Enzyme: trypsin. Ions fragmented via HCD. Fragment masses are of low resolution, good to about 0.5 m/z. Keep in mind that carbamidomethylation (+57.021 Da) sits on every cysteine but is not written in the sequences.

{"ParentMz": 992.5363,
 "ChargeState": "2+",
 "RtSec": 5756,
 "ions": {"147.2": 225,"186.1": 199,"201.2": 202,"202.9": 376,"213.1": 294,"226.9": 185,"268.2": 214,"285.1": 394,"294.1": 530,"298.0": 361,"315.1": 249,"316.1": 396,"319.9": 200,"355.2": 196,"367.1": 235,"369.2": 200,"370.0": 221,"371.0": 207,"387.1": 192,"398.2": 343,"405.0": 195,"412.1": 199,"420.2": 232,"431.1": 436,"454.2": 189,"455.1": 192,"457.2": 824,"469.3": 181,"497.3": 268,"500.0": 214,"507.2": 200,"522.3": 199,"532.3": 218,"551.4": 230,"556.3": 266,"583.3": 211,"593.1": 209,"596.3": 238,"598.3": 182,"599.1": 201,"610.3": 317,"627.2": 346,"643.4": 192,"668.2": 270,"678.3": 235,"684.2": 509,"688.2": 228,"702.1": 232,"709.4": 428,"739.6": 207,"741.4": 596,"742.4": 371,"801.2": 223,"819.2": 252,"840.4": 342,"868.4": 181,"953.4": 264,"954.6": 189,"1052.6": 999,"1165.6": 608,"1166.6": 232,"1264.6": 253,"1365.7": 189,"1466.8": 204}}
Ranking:
1. DSLDSTTVLVLVNAVYFK: very high, 99%
Mods: none
Elemental formula: C91H146N20O29
Monoisotopic mass: 1983.0565 Da
Precursor mass error: +0.8 ppm
Backbone bonds with an ion: 16 of 17
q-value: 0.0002
Peak identities:
y(1) 147.2
b(2) 202.9
y(2) 294.1
b(3)-18 298.0
b(3) 316.1
b(4) 431.1
y(3) 457.2
b(5)-18 500.0
y(4) 556.3
y(10)(2+) 583.3
y(5) 627.2
b(7)-18 702.1
y(6) 741.4
y(6) M+1 742.4
b(8)-18 801.2
b(8) 819.2
y(7) 840.4
y(8) 953.4
y(8) M+1 954.6
y(9) 1052.6
y(10) 1165.6
y(10) M+1 1166.6
y(11) 1264.6
y(12) 1365.7
y(13) 1466.8